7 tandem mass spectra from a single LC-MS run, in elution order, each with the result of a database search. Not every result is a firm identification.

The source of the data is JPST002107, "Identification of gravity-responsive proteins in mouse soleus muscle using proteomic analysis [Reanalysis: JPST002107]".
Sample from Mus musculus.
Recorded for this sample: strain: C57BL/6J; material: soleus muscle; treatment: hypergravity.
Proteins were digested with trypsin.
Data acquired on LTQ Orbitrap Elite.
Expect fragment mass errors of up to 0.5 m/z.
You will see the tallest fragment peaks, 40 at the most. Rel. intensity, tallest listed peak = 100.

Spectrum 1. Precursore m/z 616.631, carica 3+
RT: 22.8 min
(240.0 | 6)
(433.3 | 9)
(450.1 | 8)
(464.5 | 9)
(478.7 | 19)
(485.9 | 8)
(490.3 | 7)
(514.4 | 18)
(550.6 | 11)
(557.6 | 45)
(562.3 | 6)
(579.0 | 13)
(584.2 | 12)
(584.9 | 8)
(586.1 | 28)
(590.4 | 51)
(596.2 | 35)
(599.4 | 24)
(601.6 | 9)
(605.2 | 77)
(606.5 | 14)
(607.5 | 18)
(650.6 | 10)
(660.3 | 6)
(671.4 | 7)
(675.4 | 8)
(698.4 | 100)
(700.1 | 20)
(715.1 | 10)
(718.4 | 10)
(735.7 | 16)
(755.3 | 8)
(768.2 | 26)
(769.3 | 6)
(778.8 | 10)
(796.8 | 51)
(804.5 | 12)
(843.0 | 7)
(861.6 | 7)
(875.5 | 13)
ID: QKYEETH(cam)AELEASQK 0.20; or (cam)-QKYEETHAELEASQK 0.15; or QKYE(cam)ETHAELEASQK 0.15; or QKYEE(cam)THAELEASQK 0.15
Labelled peaks (best match): 796.8 = y13++, 586.1 = y10++, 875.5 = y8+, 804.5 = y7+, 650.6 = y11++, 715.1 = y12++, 433.3 = y4+, 675.4 = y6+, 562.3 = y5+, 240.0 = b2-NH3+, 660.3 = b5-H2O+

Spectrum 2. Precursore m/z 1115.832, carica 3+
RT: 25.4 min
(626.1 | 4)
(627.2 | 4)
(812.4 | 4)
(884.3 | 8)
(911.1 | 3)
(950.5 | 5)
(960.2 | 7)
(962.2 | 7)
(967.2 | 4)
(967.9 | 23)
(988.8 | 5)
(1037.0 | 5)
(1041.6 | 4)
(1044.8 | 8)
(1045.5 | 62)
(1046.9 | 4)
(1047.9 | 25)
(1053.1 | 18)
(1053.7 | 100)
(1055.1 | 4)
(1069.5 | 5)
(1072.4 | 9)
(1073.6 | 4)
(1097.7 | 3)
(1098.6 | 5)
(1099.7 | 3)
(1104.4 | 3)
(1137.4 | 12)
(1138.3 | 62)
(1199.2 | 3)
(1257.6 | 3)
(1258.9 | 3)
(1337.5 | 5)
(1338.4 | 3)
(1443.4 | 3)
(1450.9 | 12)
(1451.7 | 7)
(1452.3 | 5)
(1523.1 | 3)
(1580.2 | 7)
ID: GM(ox)PGSP(ox)GGP(ox)GNDGKP(ox)GPP(ox)GSQGESGRP(ox)GPPGPSGP(ox)R 0.05; or GM(ox)PGSP(ox)GGP(ox)GNDGKP(ox)GPP(ox)GSQGESGRPGPP(ox)GPSGP(ox)R 0.05; or GM(ox)PGSP(ox)GGP(ox)GNDGKP(ox)GPP(ox)GSQGESGRP(ox)GPPGP(ox)SGPR 0.05; or GM(ox)PGSP(ox)GGP(ox)GNDGKP(ox)GPP(ox)GSQGESGRPGPP(ox)GP(ox)SGPR 0.05
Labelled peaks (best match): 1047.9 = y34+++, 967.9 = y31+++, 1450.9 = y31++, 1137.4 = y24++, 1072.4 = b12+, 960.2 = y20++, 950.5 = y10+, 1073.6 = b12+ iso1, 1257.6 = b14+

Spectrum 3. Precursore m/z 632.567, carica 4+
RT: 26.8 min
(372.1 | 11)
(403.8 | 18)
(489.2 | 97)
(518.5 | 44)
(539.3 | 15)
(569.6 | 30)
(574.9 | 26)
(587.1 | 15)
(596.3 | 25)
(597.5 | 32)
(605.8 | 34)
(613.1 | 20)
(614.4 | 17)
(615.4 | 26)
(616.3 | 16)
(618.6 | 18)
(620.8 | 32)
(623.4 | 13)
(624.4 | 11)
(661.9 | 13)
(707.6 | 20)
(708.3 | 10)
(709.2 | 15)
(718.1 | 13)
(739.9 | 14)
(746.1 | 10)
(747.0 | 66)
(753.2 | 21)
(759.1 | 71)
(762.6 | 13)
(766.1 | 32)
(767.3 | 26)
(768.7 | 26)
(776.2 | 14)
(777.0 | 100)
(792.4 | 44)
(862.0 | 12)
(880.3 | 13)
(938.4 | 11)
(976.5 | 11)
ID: GPVGPHGPP(ox)GKDGTSGHP(ox)GPIGPP(ox)GPR 0.35
Labelled peaks: 766.1 = y16++, 574.9 = b19+++, 596.3 = y6+, 403.8 = y8++, 539.3 = y5+, 739.9 = y23+++, 661.9 = y21+++, 976.5 = y10+, 708.3 = y15++ or b16++

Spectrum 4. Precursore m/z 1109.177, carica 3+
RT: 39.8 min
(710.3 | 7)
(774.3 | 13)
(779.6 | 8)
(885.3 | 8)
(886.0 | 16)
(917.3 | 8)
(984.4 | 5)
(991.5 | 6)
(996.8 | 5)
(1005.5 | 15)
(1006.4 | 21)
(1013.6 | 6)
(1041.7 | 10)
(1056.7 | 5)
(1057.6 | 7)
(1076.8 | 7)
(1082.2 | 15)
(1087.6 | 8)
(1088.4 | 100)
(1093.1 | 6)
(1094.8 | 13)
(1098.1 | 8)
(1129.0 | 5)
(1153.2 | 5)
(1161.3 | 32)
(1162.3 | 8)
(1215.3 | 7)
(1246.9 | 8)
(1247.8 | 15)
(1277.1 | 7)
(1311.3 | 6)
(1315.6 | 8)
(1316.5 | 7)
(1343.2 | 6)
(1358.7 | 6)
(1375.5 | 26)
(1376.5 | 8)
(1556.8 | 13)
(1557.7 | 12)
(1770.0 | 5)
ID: GFSGLDGAKGDAGPAGPKGEPGSP(ox)GENGAP(ox)GQM(ox)GPR 0.15; or GFSGLDGAKGDAGPAGPKGEPGSP(ox)GENGAP(ox)GQMGP(ox)R 0.10
Labelled peaks (best match): 1088.4 = y23-H2O++ or y23-NH3++, 1161.3 = y25++, 1375.5 = y30++, 1006.4 = b23++ or y33-H2O+++, 1082.2 = b25-H2O++, 1005.5 = b11+, 774.3 = y7+, 1556.8 = y16+, 1557.7 = y16+ iso1, 1246.9 = y27++, 917.3 = y30+++, 1315.6 = y13+, 1316.5 = y13+ iso1, 1358.7 = b16+, 1311.3 = y28++, 984.4 = y20++, 1770.0 = b20+

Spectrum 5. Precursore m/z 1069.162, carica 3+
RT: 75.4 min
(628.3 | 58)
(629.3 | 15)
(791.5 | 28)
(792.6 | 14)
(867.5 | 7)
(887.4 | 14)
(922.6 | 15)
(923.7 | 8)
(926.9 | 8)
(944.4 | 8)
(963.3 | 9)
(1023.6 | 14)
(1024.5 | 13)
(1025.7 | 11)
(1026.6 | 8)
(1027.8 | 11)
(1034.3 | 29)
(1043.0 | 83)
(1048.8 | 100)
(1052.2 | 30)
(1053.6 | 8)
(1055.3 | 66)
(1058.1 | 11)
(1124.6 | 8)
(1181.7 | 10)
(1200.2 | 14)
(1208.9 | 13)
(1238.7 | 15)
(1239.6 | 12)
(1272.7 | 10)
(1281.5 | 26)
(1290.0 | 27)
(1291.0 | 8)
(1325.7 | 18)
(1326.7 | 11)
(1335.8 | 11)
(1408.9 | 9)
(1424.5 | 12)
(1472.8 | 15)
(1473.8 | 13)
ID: C(cam)DIDIRK(carb)DLYANNVM(ox)SGGTTMYPGIADR 0.35
Labelled peaks: 628.3 = y6+, 791.5 = y7+, 1290.0 = b22++, 1325.7 = y13+, 1472.8 = y14+, 629.3 = y6+ iso1, 922.6 = y8+, 1238.7 = y12+, 1023.6 = y9+, 792.6 = y7+ iso1, 1473.8 = y14+ iso1, 1239.6 = y12+ iso1, 1326.7 = y13+ iso1, 1335.8 = b10+, 1181.7 = y11+, 923.7 = y8+ iso1, 1124.6 = y10+, 944.4 = b7+, 867.5 = b14++

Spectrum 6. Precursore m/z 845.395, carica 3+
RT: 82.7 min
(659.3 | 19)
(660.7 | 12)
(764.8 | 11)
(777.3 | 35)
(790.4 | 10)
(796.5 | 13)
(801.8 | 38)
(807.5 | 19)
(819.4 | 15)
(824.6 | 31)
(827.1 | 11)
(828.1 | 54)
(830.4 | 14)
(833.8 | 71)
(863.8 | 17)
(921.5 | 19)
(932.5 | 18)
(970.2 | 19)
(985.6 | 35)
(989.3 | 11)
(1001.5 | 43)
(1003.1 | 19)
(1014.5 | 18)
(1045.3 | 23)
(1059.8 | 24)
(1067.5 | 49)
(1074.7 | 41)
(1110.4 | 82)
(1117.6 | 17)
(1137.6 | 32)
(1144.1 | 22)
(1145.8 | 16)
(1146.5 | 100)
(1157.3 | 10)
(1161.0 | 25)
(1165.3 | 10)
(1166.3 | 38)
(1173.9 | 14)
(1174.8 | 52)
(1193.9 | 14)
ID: DQGTYEDYLEGLRVFDKEGN(deam)GK 0.75
Labelled peaks: 1146.5 = y20++, 1067.5 = y18++ or b9-H2O+, 1166.3 = b20++, 985.6 = y17++, 1117.6 = y19++, 863.8 = y15++

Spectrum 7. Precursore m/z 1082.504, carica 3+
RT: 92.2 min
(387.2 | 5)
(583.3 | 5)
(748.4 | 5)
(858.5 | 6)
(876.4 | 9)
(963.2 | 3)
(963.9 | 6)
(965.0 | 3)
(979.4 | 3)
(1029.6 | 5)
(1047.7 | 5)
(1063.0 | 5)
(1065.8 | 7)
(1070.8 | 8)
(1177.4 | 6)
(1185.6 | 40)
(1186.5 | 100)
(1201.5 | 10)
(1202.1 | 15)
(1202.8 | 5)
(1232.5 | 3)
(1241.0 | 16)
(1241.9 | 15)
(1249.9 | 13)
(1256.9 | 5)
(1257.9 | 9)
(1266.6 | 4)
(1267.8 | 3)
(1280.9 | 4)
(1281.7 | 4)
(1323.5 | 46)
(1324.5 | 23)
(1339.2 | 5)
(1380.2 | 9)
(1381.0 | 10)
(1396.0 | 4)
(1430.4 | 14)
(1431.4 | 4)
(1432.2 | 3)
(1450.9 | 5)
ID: C(cam)PETLFQPSFIGMESAGIH(cam)ETTYNSIMK 0.15; or C(cam)PETLFQPSFIGMESAGIHE(cam)TTYNSIMK 0.10; or C(cam)PETLFQPSFIGMESAGIHETTYNSIM(cam)K 0.10
Labelled peaks (best match): 1186.5 = b21-H2O++, 1323.5 = y23++, 1185.6 = y21++, 1241.0 = y22-H2O++ or y22-NH3++, 1430.4 = y25++, 1249.9 = y22++, 876.4 = b7+, 858.5 = b7-H2O+, 387.2 = b3+, 583.3 = b5-H2O+, 1450.9 = y12+, 748.4 = b6+